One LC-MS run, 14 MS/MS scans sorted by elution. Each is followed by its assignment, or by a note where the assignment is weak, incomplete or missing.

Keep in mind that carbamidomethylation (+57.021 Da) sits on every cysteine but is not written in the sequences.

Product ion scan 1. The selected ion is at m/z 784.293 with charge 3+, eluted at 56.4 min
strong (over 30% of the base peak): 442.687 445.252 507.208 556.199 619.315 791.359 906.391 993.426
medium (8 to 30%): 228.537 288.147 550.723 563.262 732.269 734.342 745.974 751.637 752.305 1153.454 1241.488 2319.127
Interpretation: RMSTSHS[Phospho]DESCSDGDSSGGGVR 85%; RMSTS[Phospho]HSDESCSDGDSSGGGVR 10%
Chemical formula: C83H136N31O43PS2
From protein: Protein lin-10 (lin-10, O17583)
Species: Caenorhabditis elegans
Annotated peaks, assuming the first:
y11	993.426
y9	791.359
y7	619.315
b9++	556.199
y10	906.391
b8-H3PO4++	442.687
b9-H3PO4++	507.208
y5	445.252
prec-H3PO4+++	751.637
y12	1153.454
b10-H3PO4++	550.723
y8	734.342
b5	563.262
b2	288.147

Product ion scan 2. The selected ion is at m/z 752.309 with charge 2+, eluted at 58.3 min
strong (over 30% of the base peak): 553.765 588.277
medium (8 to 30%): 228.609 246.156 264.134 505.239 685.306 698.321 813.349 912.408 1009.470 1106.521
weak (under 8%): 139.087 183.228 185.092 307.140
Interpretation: ETS[Phospho]PPVDGHEEAR 98%
Chemical formula: C58H91N18O27P
From protein: RNA-binding protein Musashi homolog 1 (msi-1, G5EFS2)
Species: Caenorhabditis elegans
Annotated peaks:
y10++	553.765
y11-H3PO4++	588.277
y9	1009.470
y6	698.321
y7	813.349
y9++	505.239
y2	246.156
y10	1106.521

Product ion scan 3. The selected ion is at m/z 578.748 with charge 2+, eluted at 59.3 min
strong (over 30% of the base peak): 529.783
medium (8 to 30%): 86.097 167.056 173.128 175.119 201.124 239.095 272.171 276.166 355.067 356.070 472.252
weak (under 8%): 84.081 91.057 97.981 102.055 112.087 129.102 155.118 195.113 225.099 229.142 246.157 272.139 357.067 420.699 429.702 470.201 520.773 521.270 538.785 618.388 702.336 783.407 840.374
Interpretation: LSSS[Phospho]TEPEAR 55%; LSS[Phospho]STEPEAR 40%
From protein: Acetyl-CoA carboxylase (pod-2, H2L0M0)
Species: Caenorhabditis elegans
Annotated peaks, assuming the first:
Imm-L/I	86.097
y4	472.252
y1	175.119
a2	173.128
b2	201.124
y2	246.157
y6	702.336
Imm-E	102.055
y8-H3PO4++	429.702
Imm-R-NH3	112.087

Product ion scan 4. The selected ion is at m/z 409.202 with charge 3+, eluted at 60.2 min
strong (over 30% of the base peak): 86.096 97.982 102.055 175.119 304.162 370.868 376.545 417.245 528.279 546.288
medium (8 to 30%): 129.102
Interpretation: KRES[Phospho]VELER 99%
Chemical formula: C47H85N16O20P
From protein: RRM domain-containing protein (CELE_H05C05.1, H2L0A8)
Species: Caenorhabditis elegans
Annotated peaks:
Imm-L/I	86.096
y4	546.288
y3	417.245
y1	175.119
Imm-E	102.055
y2	304.162
y4-H2O	528.279
prec-H3PO4+++	376.545

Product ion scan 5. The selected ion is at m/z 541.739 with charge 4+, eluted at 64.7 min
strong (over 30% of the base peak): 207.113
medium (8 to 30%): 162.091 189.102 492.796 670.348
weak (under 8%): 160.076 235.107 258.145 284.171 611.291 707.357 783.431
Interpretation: SFDS[Phospho]PHASEQSQIEKEHK 70%; SFDSPHAS[Phospho]EQSQIEKEHK 10%; SFDSPHASEQS[Phospho]QIEKEHK 10%; something unlisted 10%
From protein: AO13 ankyrin (unc-44, Q17343)
Species: Caenorhabditis elegans
Annotated peaks, assuming the first:
y3++	207.113
y5	670.348
y12++	707.357
b2	235.107
y2	284.171
y6	783.431
internal-EK	258.145

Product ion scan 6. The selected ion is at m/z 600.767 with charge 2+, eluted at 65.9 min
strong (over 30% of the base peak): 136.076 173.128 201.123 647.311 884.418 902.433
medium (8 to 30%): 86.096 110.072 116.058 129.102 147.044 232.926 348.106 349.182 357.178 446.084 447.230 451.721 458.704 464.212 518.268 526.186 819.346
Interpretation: SISS[Phospho]VEAANSR 60%; SIS[Phospho]SVEAANSR 35%
From protein: Protein arginine N-methyltransferase 5 (prmt-5, P46580)
Species: Caenorhabditis elegans
Annotated peaks, assuming the first:
a2	173.128
y6	647.311
b2	201.123
y9-H3PO4	902.433
y5	518.268
Imm-L/I	86.096
y9-H3PO4++	451.721
y4	447.230
b4-H3PO4	357.178

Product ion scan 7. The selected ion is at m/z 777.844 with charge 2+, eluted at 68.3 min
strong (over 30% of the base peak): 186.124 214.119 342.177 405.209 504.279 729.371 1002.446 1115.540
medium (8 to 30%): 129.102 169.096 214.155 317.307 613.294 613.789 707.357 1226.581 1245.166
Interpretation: NVQIGS[Phospho]QEDVGNSK 90%
Chemical formula: C59H100N19O28P
From protein: ATP-dependent RNA helicase (mel-46, G5ED26)
Species: Caenorhabditis elegans
Annotated peaks:
a2	186.124
y10-H3PO4	1002.446
b3	342.177
b2	214.119
y11-H3PO4	1115.540
y4	405.209
y5	504.279
y1-H2O	129.102

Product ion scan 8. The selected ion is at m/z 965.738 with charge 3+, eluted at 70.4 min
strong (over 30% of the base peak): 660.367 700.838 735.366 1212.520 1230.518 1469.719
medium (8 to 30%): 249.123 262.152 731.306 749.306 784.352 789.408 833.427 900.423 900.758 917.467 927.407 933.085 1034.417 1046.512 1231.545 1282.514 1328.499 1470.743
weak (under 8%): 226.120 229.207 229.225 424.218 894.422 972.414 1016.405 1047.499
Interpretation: EFDKNDSES[Phospho]PVPS[Phospho]EKEQEPTTVSR 70%; EFDKNDS[Phospho]ESPVPS[Phospho]EKEQEPTTVSR 20%
From protein: AO13 ankyrin (unc-44, Q17343)
Species: Caenorhabditis elegans
Annotated peaks, assuming the first:
y13-H3PO4++	735.366
y6	660.367
b11-H3PO4	1230.518
y13-H3PO4	1469.719
y9	1046.512
y8	917.467
y7	789.408
y15-H3PO4++	833.427
y13++	784.352
b11	1328.499
prec-H3PO4+++	933.085
y2	262.152
a2	249.123
b6	749.306
b6-H2O	731.306

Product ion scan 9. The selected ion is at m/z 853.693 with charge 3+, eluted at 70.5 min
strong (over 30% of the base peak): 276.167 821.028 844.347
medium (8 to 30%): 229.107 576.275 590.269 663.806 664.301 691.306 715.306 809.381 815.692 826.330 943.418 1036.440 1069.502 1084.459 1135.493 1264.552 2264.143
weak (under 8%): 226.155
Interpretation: ENREGEEPKQEVS[Phospho]FEDGQDTR 90%
Chemical formula: C100H156N31O46P
From protein: Hyaluronan/mRNA-binding protein domain-containing protein (vig-1, H2KYR1)
Species: Caenorhabditis elegans
Annotated peaks:
y2	276.167
b7	844.347
prec-H3PO4+++	821.028
y5	576.275
y14-H3PO4++	809.381
b7-H2O	826.330
y9-H3PO4	1036.440
b6	715.306
b11++ isotope	664.301
b9	1069.502
y10-H3PO4	1135.493
y6	691.306
b16-H3PO4++	943.418
y11-H3PO4	1264.552
b11++	663.806
b10-H2O++	590.269
internal-PK	226.155

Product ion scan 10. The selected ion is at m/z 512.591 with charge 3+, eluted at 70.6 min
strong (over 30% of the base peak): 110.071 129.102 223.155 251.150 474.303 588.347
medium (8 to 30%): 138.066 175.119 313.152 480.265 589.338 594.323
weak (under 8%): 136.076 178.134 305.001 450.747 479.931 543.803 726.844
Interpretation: HITSVDS[Phospho]KNSLVR 65%; HITS[Phospho]VDSKNSLVR 25%; HIT[Phospho]SVDSKNSLVR 5%
Annotated peaks, assuming the first:
Imm-H	110.071
a2	223.155
b2	251.150
y5	588.347
y4	474.303
y1	175.119
y11-H3PO4++	594.323
y10-H3PO4++	543.803
y8-H3PO4++	450.747
prec-H3PO4+++	479.931

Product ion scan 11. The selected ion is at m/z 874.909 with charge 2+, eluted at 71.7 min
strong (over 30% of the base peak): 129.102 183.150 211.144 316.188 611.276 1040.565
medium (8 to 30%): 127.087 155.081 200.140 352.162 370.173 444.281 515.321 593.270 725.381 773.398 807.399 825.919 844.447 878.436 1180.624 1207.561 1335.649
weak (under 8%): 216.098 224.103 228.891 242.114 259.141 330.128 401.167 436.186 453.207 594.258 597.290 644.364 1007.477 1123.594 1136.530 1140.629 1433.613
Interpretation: GPSQTGT[Phospho]PVAEEAKPIS 95%
Chemical formula: C71H118N19O30P
From protein: Uncharacterized protein F13E6.1 (F13E6.1, P55326)
Species: Caenorhabditis elegans
Annotated peaks:
y3	316.188
internal-PI	211.144
internal-PI-CO	183.150
y10	1040.565
b7-H3PO4	611.276
b14-H3PO4	1335.649
y8	844.447
b4	370.173
b2	155.081
prec-H3PO4++	825.919
internal-AK	200.140
y7	773.398
a2	127.087
b9-H3PO4	807.399
b13-H3PO4	1207.561
y5	515.321
b4-H2O	352.162
y12-H3PO4	1180.624
y4	444.281
b10-H3PO4	878.436
internal-PVAEEA	597.290
internal-AEEA	401.167
b3	242.114
b11-H3PO4	1007.477
y11-H3PO4	1123.594
internal-AEE	330.128
b12-H3PO4	1136.530
internal-SQ	216.098
b14	1433.613
b5-H2O	453.207
b3-H2O	224.103
y6	644.364

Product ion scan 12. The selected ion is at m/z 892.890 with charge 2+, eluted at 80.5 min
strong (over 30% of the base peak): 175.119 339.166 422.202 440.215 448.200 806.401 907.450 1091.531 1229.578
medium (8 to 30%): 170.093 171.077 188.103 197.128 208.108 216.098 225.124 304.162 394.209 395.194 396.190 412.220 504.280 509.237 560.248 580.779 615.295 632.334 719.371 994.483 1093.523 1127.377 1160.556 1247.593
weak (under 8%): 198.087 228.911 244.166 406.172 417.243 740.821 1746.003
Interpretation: [Gln->pyro-Glu]-QLNTSS[Phospho]PSTSSQSLER 99%
Chemical formula: C68H114N21O33P
From protein: Lethal giant larvae homologue 2 domain-containing protein (tom-1, A0A0K3ATN9)
Species: Caenorhabditis elegans
Annotated peaks:
y10	1091.531
b4	440.215
b3	339.166
y7	806.401
y1	175.119
b4-H2O	422.202
y8	907.450
y2	304.162
y11-H3PO4	1160.556
y4	504.280
a4	412.220
y6	719.371
b2	225.124
internal-NT	216.098
y12-H3PO4	1247.593
internal-NT-CO	188.103
a2	197.128
y11-H3PO4++	580.779
y9	994.483
b5-H2O	509.237
y5	632.334
internal-NT-H2O	198.087
y3	417.243

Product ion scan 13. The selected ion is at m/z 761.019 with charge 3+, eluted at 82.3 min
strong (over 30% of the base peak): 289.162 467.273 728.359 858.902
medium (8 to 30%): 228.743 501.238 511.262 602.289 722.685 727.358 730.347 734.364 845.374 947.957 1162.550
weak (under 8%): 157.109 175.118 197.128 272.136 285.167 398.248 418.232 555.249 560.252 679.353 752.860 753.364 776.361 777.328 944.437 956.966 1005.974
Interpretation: RQIS[Phospho]PDRADAFVDQTPDNR 99%
Chemical formula: C91H146N31O36P
From protein: Splicing factor 3B subunit 1 domain-containing protein (sftb-1, G5EEQ8)
Species: Caenorhabditis elegans
Annotated peaks:
y2	289.162
prec-H3PO4+++	728.359
b4-H3PO4	467.273
y15++	858.902
y6	730.347
b17-H3PO4++	947.957
b9-H3PO4++	511.262
b13-H3PO4++	727.358
y10	1162.550
y7	845.374
y4	501.238
y5	602.289
y1-H2O	157.109
y8	944.437
b6-H3PO4	679.353
y1	175.118
b13++	776.361
y13++ isotope	753.364
b3	398.248
y13++	752.860
b6	777.328
b9++	560.252
y2-NH3	272.136
internal-PDRAD	555.249
b7-H3PO4++	418.232
b2	285.167

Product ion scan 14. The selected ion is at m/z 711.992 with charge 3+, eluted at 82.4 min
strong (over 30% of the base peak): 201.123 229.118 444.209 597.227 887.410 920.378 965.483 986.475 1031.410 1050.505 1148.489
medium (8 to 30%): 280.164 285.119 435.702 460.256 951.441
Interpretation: VEKTDENAVVESTSSFS[Phospho]PK 75%; VEKTDENAVVESTS[Phospho]SFSPK 5%; something unlisted 20%
From protein: C2H2-type domain-containing protein (pqn-21, H2KZ82)
Species: Caenorhabditis elegans
Annotated peaks, assuming the first:
y8	920.378
b2	229.118
b9	986.475
b8	887.410
y10-H3PO4	1050.505
y10	1148.489
b8++	444.209
y9-H2O	1031.410
a2	201.123
y9-H3PO4	951.441
y4-H3PO4	460.256

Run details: Species sampled: Caenorhabditis elegans. Sample details: material: whole animals, neuronal proteins labelled by TurboID; genotype: pkc-1(nj3) loss of function; pan-neuronal TurboID; time: young adult; extract: streptavidin-enriched proteins, phosphopeptides. Protein digestion was performed with trypsin. Instrument: Q Exactive HF, HCD.